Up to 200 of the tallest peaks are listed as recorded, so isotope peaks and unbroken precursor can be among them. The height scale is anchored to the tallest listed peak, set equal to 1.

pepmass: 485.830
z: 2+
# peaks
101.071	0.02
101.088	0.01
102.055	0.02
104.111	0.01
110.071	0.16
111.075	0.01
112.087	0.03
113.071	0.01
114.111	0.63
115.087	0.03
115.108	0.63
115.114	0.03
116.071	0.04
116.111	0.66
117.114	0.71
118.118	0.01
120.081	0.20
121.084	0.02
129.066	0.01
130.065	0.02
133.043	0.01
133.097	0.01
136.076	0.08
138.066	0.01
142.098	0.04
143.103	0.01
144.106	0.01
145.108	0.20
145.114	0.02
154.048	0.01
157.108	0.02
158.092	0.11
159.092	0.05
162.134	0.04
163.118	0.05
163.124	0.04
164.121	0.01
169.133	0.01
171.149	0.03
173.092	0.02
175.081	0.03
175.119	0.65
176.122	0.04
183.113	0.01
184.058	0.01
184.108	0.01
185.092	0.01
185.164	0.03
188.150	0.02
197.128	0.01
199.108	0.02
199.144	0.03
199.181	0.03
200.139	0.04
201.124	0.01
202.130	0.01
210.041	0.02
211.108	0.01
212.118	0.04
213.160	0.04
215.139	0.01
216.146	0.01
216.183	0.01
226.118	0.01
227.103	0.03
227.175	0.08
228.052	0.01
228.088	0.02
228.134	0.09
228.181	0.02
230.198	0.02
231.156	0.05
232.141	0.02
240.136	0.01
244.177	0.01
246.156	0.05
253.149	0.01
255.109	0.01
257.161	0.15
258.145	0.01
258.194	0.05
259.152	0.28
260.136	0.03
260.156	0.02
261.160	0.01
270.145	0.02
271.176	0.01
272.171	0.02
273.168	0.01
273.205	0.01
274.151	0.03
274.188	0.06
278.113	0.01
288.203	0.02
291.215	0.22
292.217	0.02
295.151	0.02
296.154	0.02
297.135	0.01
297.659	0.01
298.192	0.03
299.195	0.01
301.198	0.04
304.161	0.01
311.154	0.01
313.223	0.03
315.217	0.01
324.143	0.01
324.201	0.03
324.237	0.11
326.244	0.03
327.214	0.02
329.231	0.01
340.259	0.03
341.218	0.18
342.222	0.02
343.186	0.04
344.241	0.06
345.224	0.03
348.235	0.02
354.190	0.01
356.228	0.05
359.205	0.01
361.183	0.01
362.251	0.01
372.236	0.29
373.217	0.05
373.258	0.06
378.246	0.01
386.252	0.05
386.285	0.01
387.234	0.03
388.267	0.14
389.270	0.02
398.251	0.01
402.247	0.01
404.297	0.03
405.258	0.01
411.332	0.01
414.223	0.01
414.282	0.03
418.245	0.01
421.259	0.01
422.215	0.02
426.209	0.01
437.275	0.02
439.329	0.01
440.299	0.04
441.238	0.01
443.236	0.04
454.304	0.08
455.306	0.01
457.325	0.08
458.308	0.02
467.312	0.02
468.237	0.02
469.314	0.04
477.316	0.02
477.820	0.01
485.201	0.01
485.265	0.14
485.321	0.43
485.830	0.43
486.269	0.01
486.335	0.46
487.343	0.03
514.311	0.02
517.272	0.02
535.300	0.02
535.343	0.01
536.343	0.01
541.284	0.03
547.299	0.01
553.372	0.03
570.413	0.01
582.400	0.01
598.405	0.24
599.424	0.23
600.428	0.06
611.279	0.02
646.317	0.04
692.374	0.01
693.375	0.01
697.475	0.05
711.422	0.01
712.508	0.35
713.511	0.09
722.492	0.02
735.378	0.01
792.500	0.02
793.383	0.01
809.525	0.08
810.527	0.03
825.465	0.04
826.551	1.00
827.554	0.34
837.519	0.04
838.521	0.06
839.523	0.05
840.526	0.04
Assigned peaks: y1 +R (175.119), y2 +V (274.188), y3 +V (373.258), y5 +IL (599.424), y6 +L (712.508), b1 +[iTRAQ4plex]-N (259.152), b2 +L (372.236), b4 +IL (598.405), b5 +V (697.475), y1-18 (157.108), y1-17 (158.092), y2-17 (257.161), y3-17 (356.228), y4-17 (469.314), y5-17 (582.400), b3-18 (467.312), a1 (231.156), a2 (344.241), a3 (457.325), a4 (570.413), prec-17^2 (477.316), prec^2 (485.830), internal-ILV (326.244), internal-LIL (340.259), internal-LILV (439.329), imm R-17 (112.087), whole tag (145.108), reporter ion (114.111), reporter ion (115.108), reporter ion (115.114), reporter ion (116.111), reporter ion (117.114), reporter ion+i (118.118), y1+i (176.122), b1+i (260.156), prec-17^2+i (477.820), prec^2+i (486.335), y5+i (600.428), y6+i (713.511)
Top candidate: [iTRAQ4plex]-NLILVVR 85%; none of these 15%
Explained intensity: 52%
Cleavages seen: 5 of 6
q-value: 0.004
Precursor neutral mass: 969.645 Da

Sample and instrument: Taxonomy: Mus musculus. Experimental condition: material: sperm; itraq mix: Cmtm4 knockout and wild type. Proteolytic enzyme: trypsin. Instrument: Q Exactive.